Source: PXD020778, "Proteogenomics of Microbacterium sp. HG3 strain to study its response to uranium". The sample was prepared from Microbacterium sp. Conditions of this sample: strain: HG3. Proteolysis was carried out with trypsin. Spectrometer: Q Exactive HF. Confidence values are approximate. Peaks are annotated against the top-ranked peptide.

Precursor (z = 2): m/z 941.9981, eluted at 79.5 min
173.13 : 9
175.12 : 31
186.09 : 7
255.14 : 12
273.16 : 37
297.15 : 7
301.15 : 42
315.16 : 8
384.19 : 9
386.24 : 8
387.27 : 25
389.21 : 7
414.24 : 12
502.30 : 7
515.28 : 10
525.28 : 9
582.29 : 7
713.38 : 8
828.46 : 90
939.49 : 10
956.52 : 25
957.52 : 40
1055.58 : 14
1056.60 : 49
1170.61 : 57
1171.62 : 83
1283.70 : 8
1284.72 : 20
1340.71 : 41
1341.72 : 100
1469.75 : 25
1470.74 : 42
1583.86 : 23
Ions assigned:
| m/z | ion |
|---|---|
| 175.12 | y1 |
| 273.16 | a4 |
| 297.15 | internal-QPA |
| 301.15 | b4 |
| 384.19 | internal-QPAS |
| 386.24 | a5 |
| 387.27 | y3 |
| 414.24 | b5 |
| 502.30 | y4 |
| 582.29 | b7-H2O |
| 713.38 | b8 |
| 828.46 | y8 |
| 939.49 | y9-NH3 |
| 956.52 | y9 |
| 1055.58 | y10 |
| 1170.61 | y11 |
| 1171.62 | y11 13C |
| 1283.70 | y12 |
| 1340.71 | y13 |
| 1469.75 | y14 |
Proposed peptide: GSGVLEGIDVQPASADVLR, firm
Modifications: none | Molecular formula: C80H135N23O29 | Theoretical neutral mass: 1881.9796 Da | Precursor error: +1.1 ppm | Share of listed intensity explained: 62% | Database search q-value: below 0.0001 | Precursor neutral mass: 1881.982 Da